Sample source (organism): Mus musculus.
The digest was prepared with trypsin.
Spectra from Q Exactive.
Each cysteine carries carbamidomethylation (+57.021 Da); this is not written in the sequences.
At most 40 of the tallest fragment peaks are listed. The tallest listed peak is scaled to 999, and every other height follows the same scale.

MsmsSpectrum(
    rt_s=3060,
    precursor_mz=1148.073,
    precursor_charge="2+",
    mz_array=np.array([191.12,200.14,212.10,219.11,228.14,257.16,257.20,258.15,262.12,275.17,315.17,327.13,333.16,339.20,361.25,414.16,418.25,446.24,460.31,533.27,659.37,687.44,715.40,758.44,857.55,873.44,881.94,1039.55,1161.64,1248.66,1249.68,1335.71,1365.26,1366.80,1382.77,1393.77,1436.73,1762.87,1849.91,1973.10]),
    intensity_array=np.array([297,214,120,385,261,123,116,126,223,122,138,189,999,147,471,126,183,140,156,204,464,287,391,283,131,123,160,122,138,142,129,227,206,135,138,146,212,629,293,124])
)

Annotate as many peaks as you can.
191.12	a2
200.14	int NI-CO
212.10	int PN
219.11	b2
228.14	int NI
262.12	int FN
315.17	int NIS
327.13	int PND
333.16	b3
361.25	y3
414.16	int SPND
418.25	a4
446.24	b4
460.31	y4
533.27	b5
687.44	y6
857.55	y8
881.94	y17 2+
1161.64	y11
1248.66	y12
1335.71	y13
1436.73	y14
1762.87	y17
1849.91	y18

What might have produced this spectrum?
AFNISPNDTSSGSCGINLVTLK - very high

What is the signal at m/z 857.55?
At m/z 857.55: y8, corresponding to the last 8 residues (GINLVTLK), charge 1+.

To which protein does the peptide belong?
Lysosome-associated membrane glycoprotein 1 (Lamp1, P11438), residues 246 to 267.

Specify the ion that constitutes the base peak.
That peak, m/z 333.16, is b3: the first 3 residues (AFN), charge 1+.

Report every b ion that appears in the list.
b2, b3, b4 and b5.